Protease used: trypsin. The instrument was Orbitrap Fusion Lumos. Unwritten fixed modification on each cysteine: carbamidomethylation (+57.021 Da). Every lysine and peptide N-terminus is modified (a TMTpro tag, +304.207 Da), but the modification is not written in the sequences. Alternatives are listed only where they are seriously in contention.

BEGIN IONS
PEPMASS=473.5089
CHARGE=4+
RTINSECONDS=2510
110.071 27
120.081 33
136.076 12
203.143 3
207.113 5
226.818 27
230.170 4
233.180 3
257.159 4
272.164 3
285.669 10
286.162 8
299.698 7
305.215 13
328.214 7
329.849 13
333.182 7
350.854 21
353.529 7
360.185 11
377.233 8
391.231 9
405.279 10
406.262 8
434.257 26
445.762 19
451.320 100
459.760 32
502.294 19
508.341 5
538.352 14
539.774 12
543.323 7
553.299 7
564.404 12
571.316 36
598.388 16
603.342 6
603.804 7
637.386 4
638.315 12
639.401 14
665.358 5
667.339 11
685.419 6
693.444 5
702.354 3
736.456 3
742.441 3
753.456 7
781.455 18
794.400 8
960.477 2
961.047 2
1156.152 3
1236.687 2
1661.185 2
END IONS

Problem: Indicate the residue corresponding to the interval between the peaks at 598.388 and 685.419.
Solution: The separation is 87.031, consistent with serine (S) at residue mass 87.032.

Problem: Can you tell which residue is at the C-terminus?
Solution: Lysine (K).

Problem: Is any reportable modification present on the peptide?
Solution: Negative.

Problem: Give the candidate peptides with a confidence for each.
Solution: EHPLHCAGSFK
Assignment confidence: 0.99

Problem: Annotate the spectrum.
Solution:
110.07 H immonium
120.08 F immonium
286.16 b2++
299.70 y2++
305.22 whole tag
360.19 b6+++
391.23 b4++
406.26 a1+
434.26 b1+
451.32 y1+
459.76 b5++
539.77 b6++
543.32 a2+
571.32 b2+
598.39 y2+
603.80 b8++
638.32 b9-H2O++
685.42 y3+
742.44 y4+
753.46 a4+
781.46 b4+

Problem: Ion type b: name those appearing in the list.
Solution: b1, b2, b4, b5, b6 and b8.

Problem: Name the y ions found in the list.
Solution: y1, y2, y3 and y4.

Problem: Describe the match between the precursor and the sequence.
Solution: By calculation the m/z is 473.5090, which means an error of -0.1 ppm.